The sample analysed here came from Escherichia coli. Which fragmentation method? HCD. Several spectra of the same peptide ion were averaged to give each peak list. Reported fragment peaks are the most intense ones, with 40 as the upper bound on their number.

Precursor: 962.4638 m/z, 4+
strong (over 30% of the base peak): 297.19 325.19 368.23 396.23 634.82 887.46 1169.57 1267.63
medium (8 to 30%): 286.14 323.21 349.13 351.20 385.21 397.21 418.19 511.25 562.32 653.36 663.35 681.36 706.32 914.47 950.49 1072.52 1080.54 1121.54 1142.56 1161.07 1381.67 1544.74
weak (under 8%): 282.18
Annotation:
562.32: y5
1267.63: y13
1381.67: y14 +N
1544.74: y15 +Y
950.49: y19^2
1072.52: y21^2 +ED
1169.57: y23^2 +PP
325.19: b4
396.23: b5 +A
511.25: b6 +D
681.36: b8 +GI
1161.07: y23-NH3^2
663.35: b8-H2O
297.19: a4
368.23: a5
653.36: a8
282.18: internal-PLA
286.14: internal-DGI
385.21: internal-DGIV
397.21: internal-PLAD
Peptide: GGPLADGIVIT(ph)PSHNPPEDGGIKYNPPNGGPADTNVTK 0.70; alternatively GGPLADGIVITPS(ph)HNPPEDGGIKYNPPNGGPADTNVTK 0.15
Source protein: Phosphoglucomutase (pgm, P36938)
Protein positions: 134-171
Taxon: Escherichia coli